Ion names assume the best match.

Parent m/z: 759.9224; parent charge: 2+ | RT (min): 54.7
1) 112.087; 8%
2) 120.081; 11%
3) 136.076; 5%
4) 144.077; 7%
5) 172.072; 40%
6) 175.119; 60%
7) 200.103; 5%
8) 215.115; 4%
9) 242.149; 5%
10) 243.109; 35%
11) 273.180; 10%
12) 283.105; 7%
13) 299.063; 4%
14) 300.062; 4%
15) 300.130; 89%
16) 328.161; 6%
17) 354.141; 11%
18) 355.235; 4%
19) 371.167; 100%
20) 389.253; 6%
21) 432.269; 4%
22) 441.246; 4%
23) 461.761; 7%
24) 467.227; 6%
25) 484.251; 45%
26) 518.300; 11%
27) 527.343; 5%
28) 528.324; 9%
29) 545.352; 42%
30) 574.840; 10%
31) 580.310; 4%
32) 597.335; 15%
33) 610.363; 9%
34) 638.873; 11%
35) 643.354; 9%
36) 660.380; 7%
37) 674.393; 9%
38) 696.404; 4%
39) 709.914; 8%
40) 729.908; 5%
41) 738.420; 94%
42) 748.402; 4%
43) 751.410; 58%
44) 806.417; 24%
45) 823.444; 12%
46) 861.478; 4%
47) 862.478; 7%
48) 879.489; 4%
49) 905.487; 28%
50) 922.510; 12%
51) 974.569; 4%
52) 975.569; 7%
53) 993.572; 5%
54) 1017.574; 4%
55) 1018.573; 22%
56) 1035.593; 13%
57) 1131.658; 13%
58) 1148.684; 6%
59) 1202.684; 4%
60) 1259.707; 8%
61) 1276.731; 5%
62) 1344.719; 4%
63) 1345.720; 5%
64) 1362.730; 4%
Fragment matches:
112.087 → Imm-R-17
136.076 → Imm-Y
144.077 → a2
172.072 → b2
175.119 → y1
200.103 → int AAG
215.115 → a3
242.149 → int GAL
243.109 → b3
300.130 → b4
355.235 → int GALL
371.167 → b5
432.269 → y3
461.761 → y7^2+
484.251 → b6
518.300 → y8^2+
527.343 → y4-18
528.324 → y4-17
545.352 → y4
574.840 → y9^2+
597.335 → b7
610.363 → y10^2+
638.873 → y11^2+
643.354 → y5-17
660.380 → y5
674.393 → y12^2+
696.404 → b8
709.914 → y13^2+
751.410 → p-17^2+
806.417 → y6-17
823.444 → y6
905.487 → y7-17
922.510 → y7
1018.573 → y8-17
1035.593 → y8
1131.658 → y9-17
1148.684 → y9
1202.684 → y10-17
1259.707 → y11-17
1276.731 → y11
1344.719 → b13
1345.720 → b13 13C
Matches: {"[+43.0058]-GAAGALLVYDITRR": 0.99}
Monoisotopic mass: 1517.8314 Da
Error: -0.8 ppm
Cleavages seen: 12 of 13
Precursor neutral mass: 1517.830 Da
Order not fixed by the main ion series: T12-R13

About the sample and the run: In terms of species, the sample is from Homo sapiens. The sample: material: lung tissue; clinical group: lung squamous cell carcinoma tumor; method: label-free LC-MS/MS, Q Exactive, basic reversed-phase fractionation; fraction: bRPLC fraction 11. The protein sample was treated with trypsin for digestion. These are HCD spectra.